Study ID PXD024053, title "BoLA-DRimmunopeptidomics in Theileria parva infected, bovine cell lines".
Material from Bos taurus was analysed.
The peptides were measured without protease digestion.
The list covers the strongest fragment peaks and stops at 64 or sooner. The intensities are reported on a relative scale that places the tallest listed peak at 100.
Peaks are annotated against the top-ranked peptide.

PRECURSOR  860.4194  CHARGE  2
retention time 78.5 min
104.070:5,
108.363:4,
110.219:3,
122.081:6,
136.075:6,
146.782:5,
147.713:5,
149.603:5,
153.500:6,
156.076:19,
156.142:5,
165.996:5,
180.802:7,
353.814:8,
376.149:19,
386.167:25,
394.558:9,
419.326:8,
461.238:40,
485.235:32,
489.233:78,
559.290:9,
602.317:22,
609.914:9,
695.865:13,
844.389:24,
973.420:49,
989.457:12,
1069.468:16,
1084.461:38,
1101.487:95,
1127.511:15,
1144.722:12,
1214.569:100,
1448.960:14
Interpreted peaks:
156.076: y1 +H
386.167: y3 +TE
485.235: y4 +V
844.389: y7 +EMV
973.420: y8 +E
1101.487: y9 +Q
1214.569: y10 +I
1084.461: y9-NH3
376.149: b3-NH3
489.233: b4-NH3
602.317: b5-NH3
136.075: imm. Y
Call: QTYIIQEEMVVTEH
Estimated probability: 0.99
Mods: none
Elemental formula: C75H118N18O26S
Calculated mass: 1718.8185 Da
Precursor mass error: +3.3 ppm
Bonds covered: 7 of 13
Protein's organism: Bos taurus
Neutral mass: 1718.824 Da